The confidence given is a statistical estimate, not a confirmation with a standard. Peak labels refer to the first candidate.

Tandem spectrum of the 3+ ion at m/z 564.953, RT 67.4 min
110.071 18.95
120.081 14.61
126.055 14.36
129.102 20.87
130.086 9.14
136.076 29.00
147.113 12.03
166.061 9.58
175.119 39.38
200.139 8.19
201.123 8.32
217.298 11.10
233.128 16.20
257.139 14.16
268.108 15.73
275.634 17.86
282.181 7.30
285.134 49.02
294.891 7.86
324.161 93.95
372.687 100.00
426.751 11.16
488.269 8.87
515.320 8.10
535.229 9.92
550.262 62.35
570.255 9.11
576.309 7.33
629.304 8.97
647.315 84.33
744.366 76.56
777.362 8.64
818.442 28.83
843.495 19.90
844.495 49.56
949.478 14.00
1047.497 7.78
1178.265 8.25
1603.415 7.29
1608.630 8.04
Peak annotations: 136.076 is immonium Y | 175.119 is y1 | 275.634 is y4++ | 324.161 is y5++ | 372.687 is y6++ | 550.262 is y4 | 570.255 is int(PPPYD) | 629.304 is y5-H2O | 647.315 is y5 | 744.366 is y6 | 818.442 is b6 | 949.478 is b7
Ranking:
1. LK[GG]LYEGMPPPYDR 90%
Modified residues: a diglycine remnant of ubiquitin on K2
Chemical formula: C77H117N19O22S
Organism: Phaffia rhodozyma

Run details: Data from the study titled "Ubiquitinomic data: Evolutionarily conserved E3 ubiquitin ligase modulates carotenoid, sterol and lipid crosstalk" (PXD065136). In terms of species, the sample is from Phaffia rhodozyma. Protease for the digest: trypsin. Spectra from Q Exactive HF-X, fragmentation method HCD.